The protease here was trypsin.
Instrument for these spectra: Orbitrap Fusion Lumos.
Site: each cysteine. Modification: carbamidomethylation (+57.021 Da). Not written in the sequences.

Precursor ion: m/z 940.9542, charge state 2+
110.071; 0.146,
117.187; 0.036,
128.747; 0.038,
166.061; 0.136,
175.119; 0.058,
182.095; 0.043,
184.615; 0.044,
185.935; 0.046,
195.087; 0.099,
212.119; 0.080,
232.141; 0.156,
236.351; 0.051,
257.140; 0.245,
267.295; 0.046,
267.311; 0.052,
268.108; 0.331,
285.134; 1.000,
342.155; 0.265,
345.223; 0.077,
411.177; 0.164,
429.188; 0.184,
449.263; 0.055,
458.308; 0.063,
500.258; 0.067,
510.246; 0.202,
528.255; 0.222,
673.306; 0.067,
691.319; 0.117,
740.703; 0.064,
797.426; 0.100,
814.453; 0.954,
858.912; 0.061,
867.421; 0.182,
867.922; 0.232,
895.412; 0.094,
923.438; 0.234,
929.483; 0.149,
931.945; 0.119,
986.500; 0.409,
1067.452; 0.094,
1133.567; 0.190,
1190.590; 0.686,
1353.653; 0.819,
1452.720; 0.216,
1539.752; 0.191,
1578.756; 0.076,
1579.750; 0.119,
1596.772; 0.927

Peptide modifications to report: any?
Yes, specifically deamidation on N10.

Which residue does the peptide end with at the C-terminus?
Arginine (R)

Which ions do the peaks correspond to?
110.07: imm H
175.12: y1
195.09: internal-HG
232.14: y2
257.14: a2
285.13: b2
342.16: b3
345.22: y3
411.18: b4-H2O
429.19: b4
458.31: y4
500.26: a5
510.25: b5-H2O
528.26: b5
673.31: b6-H2O
691.32: b6
797.43: y7-NH3
814.45: y7
858.91: y16-NH3^2
867.42: y16^2
867.92: y16^2 isotope
895.41: b8
929.48: y8
931.95: parent-H2O^2
986.50: y9
1067.45: b10
1133.57: y10
1190.59: y11
1353.65: y12
1452.72: y13
1539.75: y14
1578.76: y15-H2O
1579.75: y15-NH3
1596.77: y15

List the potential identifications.
1. FHGSVYGFGN(+0.98)NQNLIGR (confidence 99%)

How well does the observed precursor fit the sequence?
From the calculated m/z, 940.9555, an error of -1.4 ppm follows.

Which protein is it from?
Cell envelope biogenesis protein OmpA (CTM62_09110, A0A2D3L8F9), residues 247 to 263 (other genes whose proteins hold it: 9).

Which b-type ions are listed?
b2, b3, b4, b5, b6, b8 and b10.